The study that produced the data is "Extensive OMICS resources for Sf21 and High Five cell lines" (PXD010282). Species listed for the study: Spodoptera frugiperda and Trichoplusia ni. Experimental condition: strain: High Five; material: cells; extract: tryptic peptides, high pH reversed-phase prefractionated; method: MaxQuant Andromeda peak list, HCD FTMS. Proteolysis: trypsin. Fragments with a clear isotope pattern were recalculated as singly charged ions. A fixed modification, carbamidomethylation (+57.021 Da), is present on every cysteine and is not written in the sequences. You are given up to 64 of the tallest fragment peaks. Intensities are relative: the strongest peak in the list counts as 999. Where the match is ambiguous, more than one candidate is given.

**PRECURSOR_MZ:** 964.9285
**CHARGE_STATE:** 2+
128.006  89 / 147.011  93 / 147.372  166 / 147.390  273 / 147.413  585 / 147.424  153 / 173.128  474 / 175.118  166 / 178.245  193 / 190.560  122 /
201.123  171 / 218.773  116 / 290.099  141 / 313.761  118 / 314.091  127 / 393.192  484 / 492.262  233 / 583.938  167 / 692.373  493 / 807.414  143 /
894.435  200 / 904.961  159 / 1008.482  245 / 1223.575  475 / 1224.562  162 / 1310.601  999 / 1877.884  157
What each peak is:
ion	m/z
a2	173.128
y1	175.118
b2	201.123
internal-SSD	290.099
y3	393.192
y4	492.262
y6	692.373
y7	807.414
y8	894.435
y9	1008.482
y11	1223.575
y12	1310.601
Peptide matches:
1. SLSSDESSQNSDSIVMSR | very strong
Mods: none
Calculated monoisotopic mass: 1927.8429 Da
Intensity explained: 61%
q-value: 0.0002
Organism: Trichoplusia ni
Precursor neutral mass: 1927.842 Da
Order not shown by the fragments: S1-L2, S3-E6, S8-Q9, S13-I14, M16-S17